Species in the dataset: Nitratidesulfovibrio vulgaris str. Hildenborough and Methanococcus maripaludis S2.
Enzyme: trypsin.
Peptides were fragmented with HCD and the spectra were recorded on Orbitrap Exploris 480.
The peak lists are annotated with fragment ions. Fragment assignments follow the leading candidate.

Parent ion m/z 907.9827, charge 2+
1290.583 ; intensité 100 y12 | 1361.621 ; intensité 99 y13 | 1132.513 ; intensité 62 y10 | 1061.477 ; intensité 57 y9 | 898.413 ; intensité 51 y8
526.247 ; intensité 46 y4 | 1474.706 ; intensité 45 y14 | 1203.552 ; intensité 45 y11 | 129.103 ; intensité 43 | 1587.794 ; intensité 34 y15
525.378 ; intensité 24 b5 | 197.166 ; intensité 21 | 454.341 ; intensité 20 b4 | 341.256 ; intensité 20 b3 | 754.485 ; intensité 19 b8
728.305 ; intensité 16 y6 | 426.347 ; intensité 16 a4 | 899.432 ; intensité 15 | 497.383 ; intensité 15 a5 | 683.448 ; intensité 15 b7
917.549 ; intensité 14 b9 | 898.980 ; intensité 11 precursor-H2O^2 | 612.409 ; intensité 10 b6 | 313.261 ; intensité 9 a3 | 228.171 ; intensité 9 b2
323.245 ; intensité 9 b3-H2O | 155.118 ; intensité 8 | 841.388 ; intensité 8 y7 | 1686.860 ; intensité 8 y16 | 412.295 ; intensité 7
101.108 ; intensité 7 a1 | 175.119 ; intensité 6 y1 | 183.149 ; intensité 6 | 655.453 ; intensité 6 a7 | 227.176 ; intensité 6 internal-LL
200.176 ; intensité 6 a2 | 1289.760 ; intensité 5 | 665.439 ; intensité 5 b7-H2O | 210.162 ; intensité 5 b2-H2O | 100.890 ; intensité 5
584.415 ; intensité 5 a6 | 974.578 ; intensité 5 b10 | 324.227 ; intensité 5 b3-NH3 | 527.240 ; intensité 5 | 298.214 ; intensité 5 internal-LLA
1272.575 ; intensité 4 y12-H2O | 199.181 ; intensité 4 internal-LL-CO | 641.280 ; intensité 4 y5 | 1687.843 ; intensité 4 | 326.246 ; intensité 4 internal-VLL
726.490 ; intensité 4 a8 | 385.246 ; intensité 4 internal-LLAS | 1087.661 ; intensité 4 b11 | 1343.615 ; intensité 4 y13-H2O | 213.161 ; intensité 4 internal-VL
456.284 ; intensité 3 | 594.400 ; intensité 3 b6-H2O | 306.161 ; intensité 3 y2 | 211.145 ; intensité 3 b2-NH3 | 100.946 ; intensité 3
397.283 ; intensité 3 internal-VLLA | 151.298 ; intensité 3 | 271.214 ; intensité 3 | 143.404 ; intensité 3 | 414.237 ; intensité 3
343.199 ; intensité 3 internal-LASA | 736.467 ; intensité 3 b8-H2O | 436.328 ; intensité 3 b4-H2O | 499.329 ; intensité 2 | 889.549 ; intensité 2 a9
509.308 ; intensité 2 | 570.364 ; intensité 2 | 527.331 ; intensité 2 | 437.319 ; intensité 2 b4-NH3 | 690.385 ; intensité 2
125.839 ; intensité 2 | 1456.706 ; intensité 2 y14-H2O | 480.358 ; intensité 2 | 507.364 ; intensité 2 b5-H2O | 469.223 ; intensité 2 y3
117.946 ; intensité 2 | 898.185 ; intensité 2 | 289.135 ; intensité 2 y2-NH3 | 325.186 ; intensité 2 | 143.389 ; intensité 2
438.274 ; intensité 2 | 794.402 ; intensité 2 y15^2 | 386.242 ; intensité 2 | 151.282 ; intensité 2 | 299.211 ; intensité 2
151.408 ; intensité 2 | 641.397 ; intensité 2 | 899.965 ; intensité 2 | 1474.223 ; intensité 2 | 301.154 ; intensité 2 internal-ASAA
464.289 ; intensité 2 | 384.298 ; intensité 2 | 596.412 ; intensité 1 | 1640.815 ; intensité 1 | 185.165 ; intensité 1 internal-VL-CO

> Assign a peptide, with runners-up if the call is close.
KVLLASAAYGLSDGYMR [99%]